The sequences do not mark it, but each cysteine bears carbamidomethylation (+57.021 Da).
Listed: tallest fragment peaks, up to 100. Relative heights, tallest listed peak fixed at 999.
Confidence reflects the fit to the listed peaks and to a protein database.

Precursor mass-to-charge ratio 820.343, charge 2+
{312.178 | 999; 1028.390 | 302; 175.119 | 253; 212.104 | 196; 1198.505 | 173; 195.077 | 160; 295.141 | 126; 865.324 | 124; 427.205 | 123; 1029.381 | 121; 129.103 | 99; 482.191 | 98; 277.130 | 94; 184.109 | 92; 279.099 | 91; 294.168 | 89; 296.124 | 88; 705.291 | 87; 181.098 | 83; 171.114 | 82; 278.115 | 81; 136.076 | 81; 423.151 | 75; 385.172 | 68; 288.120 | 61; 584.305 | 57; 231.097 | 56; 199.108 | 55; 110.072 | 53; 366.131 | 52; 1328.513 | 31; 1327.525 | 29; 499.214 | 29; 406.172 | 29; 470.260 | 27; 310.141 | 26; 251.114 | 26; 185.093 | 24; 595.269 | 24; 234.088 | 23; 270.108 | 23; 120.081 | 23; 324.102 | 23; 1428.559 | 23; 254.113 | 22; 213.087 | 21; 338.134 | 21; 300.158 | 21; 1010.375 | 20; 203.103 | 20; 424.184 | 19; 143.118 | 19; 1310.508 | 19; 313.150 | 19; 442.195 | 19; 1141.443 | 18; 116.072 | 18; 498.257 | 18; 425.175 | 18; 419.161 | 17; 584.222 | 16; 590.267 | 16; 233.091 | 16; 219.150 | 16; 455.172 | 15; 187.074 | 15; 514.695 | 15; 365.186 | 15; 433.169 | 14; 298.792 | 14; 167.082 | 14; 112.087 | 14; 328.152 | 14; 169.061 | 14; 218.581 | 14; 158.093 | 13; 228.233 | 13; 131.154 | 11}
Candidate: NPTEGIYCYDDHR - 99%
Mods: only the fixed ones; Molecular formula: C69H98N20O25S; Share of listed intensity explained: 80%; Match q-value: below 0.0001; From protein: Pentafunctional AROM polypeptide (aro-1, Q8X071); Position in protein: 781-793; Organism: Neurospora crassa
Fragment annotation: 312.178 (y2); 1028.390 (y7); 175.119 (y1); 212.104 (b2); 1198.505 (y9); 195.077 (b2-NH3); 295.141 (b3-H2O); 865.324 (y6); 427.205 (y3); 482.191 (b5-NH3); 184.109 (a2); 279.099 (YD internal); 294.168 (y2-H2O); 296.124 (b3-NH3); 705.291 (y5); 181.098 (PT-H2O internal); 171.114 (GI internal); 136.076 (Y immonium); 385.172 (PTEG internal); 288.120 (TEG internal); 231.097 (TE internal); 199.108 (PT internal); 110.072 (H immonium); 1328.513 (b11); 1327.525 (y10); 499.214 (b5); 310.141 (PTE-H2O internal); 595.269 (b6-NH3); 270.108 (TEG-H2O internal); 324.102 (YC internal); 1428.559 (y11); 213.087 (TE-H2O internal); 300.158 (EGI internal); 1010.375 (y7-H2O); 203.103 (TE-CO internal); 424.184 (b4-H2O); 143.118 (GI-CO internal); 1310.508 (b11-H2O); 313.150 (b3); 442.195 (b4); 498.257 (PTEGI internal); 425.175 (b4-NH3); 514.695 (y7++); 433.169 (y6++); 112.087 (R-NH3 immonium); 328.152 (PTE internal); 158.093 (y1-NH3)

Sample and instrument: Sample species: Neurospora crassa. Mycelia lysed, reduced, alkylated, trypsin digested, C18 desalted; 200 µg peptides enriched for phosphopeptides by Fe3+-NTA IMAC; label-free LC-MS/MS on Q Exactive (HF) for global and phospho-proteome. Sample conditions: strain: FGSC 2489; genotype: wild type; medium: Vogel's salts, pre-grown on 2% sucrose; treatment: D-xylose; dose: 2 mM; time: 2 minute. The proteins had been digested by trypsin.